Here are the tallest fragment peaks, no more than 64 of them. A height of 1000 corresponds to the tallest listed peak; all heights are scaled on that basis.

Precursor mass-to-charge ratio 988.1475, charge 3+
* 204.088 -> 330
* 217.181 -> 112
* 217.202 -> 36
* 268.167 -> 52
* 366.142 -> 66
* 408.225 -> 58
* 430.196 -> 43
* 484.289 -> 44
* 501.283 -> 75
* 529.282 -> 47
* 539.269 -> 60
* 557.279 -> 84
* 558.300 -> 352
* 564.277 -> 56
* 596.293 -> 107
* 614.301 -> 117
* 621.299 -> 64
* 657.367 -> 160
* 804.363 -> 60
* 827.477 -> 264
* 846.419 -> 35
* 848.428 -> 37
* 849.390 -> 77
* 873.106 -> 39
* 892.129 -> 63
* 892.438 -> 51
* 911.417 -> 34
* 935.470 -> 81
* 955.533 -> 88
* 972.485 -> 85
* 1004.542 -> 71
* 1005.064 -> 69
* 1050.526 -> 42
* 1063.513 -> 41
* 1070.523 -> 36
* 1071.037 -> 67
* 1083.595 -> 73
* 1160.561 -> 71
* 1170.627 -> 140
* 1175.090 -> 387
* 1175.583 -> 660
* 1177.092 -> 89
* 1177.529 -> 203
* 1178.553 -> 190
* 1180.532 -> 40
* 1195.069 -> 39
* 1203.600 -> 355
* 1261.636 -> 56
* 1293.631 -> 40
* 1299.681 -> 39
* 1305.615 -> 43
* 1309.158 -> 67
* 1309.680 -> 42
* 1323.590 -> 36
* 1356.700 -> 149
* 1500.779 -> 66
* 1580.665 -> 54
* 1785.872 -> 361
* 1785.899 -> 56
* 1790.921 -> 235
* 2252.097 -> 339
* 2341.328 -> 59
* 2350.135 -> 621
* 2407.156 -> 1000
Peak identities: no ion series assigned
What it could be: no peptide assigned

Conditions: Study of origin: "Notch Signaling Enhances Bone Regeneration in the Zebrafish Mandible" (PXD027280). The sample analysed here came from Danio rerio. Enzyme: trypsin. Mass spectrometer used: Q Exactive HF. Fragments with a clear isotope pattern were recalculated as singly charged ions.